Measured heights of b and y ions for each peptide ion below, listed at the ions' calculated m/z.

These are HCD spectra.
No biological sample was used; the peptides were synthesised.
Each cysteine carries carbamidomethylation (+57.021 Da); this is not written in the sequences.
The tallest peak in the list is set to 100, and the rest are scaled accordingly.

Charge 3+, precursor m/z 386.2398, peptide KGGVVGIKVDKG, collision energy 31
(186.12; 19) (b2)
(204.13; 54) (y2)
(273.67; 31) (y5++)
(319.16; 58) (y3)
(342.21; 85) (b4)
(358.72; 19) (y7++)
(408.25; 42) (y8++)
(418.23; 96) (y4)
(441.28; 15) (b5)
(477.29; 15) (b10++)
(486.30; 12) (y10++)
(498.30; 42) (b6)
(514.81; 35) (y11++)
(546.32; 81) (y5)
(611.39; 15) (b7)
(659.41; 15) (y6)
(716.43; 100) (y7)
(815.50; 42) (y8)

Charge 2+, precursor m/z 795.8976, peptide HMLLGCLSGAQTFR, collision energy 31
(175.12; 16) (y1)
(269.11; 100) (b2)
(382.19; 44) (b3)
(495.27; 25) (b4)
(552.30; 6) (b5)
(679.35; 12) (y6)
(712.33; 6) (b6)
(766.38; 25) (y7)
(825.41; 3) (b7)
(879.47; 19) (y8)
(1039.50; 19) (y9)
(1040.50; 9) (b10)
(1096.52; 88) (y10)
(1209.60; 66) (y11)
(1322.69; 84) (y12)
(1453.73; 25) (y13)

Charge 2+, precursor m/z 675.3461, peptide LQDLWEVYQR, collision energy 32
(175.12; 12) (y1)
(242.15; 43) (b2)
(303.18; 9) (y2)
(357.18; 70) (b3)
(466.24; 26) (y3)
(470.26; 6) (b4)
(497.26; 1) (y7++)
(565.31; 29) (y4)
(656.34; 3) (b5)
(694.35; 56) (y5)
(785.38; 2) (b6)
(880.43; 81) (y6)
(993.52; 30) (y7)
(1108.54; 100) (y8)
(1236.60; 3) (y9)

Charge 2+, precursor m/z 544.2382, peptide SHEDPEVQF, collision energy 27
(166.09; 32) (y1)
(225.10; 6) (b2)
(294.14; 20) (y2)
(348.14; 8) (b6++)
(354.14; 4) (b3)
(393.21; 2) (y3)
(397.67; 12) (b7++)
(461.70; 4) (b8++)
(469.17; 22) (b4)
(566.22; 4) (b5)
(619.31; 1) (y5)
(695.26; 100) (b6)
(794.33; 64) (b7)
(922.39; 25) (b8)

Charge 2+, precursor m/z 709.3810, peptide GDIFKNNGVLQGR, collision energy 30
(175.12; 12) (y1)
(232.14; 15) (y2)
(286.14; 47) (b3)
(360.20; 11) (y3)
(433.21; 9) (b4)
(473.28; 23) (y4)
(493.28; 33) (y9++)
(566.81; 40) (y10++)
(623.36; 27) (y11++)
(629.37; 18) (y6)
(675.35; 5) (b6)
(743.42; 31) (y7)
(857.46; 100) (y8)
(945.48; 3) (b9)
(985.55; 43) (y9)
(1132.62; 16) (y10)

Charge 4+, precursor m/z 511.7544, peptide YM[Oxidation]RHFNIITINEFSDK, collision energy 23
(147.11; 9) (y1)
(248.62; 4) (y4++)
(262.14; 4) (y2)
(349.17; 45) (y3)
(370.17; 15) (y6++)
(398.20; 9) (b9+++)
(433.19; 9) (b6++)
(489.73; 57) (b7++)
(496.24; 45) (y4)
(516.93; 4) (b12+++)
(546.28; 36) (b8++)
(590.32; 26) (y10++)
(596.80; 100) (b9++)
(625.28; 30) (y5)
(653.34; 17) (b10++)
(710.36; 26) (b11++)
(739.33; 43) (y6)
(774.89; 9) (b12++)

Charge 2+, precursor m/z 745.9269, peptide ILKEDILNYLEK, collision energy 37
(147.11; 71) (y1)
(227.18; 41) (b2)
(276.16; 79) (y2)
(355.27; 7) (b3)
(389.24; 78) (y3)
(484.31; 34) (b4)
(504.27; 24) (y8++)
(552.30; 74) (y4)
(599.34; 49) (b5)
(632.84; 51) (y10++)
(666.35; 83) (y5)
(689.38; 7) (y11++)
(712.42; 25) (b6)
(779.43; 75) (y6)
(825.51; 8) (b7)
(892.51; 45) (y7)
(939.55; 12) (b8)
(1007.54; 67) (y8)
(1102.61; 9) (b9)
(1136.58; 100) (y9)
(1264.68; 43) (y10)
(1377.76; 5) (y11)

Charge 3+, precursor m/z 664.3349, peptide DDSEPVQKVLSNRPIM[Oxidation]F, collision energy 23
(166.09; 29) (y1)
(231.06; 22) (b2)
(313.12; 9) (y2)
(318.09; 11) (b3)
(440.72; 3) (y7++)
(447.14; 12) (b4)
(450.21; 7) (b8++)
(497.26; 4) (y8++)
(499.74; 10) (b9++)
(523.26; 6) (y4)
(556.29; 7) (b10++)
(599.80; 3) (b11++)
(610.84; 4) (y10++)
(674.87; 3) (y11++)
(679.36; 2) (y5)
(724.41; 2) (y12++)
(734.87; 11) (b13++)
(771.32; 4) (b7)
(772.93; 100) (y13++)
(793.40; 7) (y6)
(837.46; 9) (y14++)
(839.94; 13) (b15++)
(880.43; 26) (y7)
(880.97; 27) (y15++)
(899.41; 5) (b8)
(913.46; 15) (b16++)
(993.52; 10) (y8)
(998.48; 9) (b9)
(1111.56; 1) (b10)

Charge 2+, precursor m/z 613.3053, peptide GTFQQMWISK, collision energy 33
(147.11; 100) (y1)
(159.08; 15) (b2)
(234.14; 95) (y2)
(347.23; 46) (y3)
(533.31; 54) (y4)
(664.35; 32) (y5)
(792.41; 57) (y6)
(920.47; 22) (y7)
(1067.53; 17) (y8)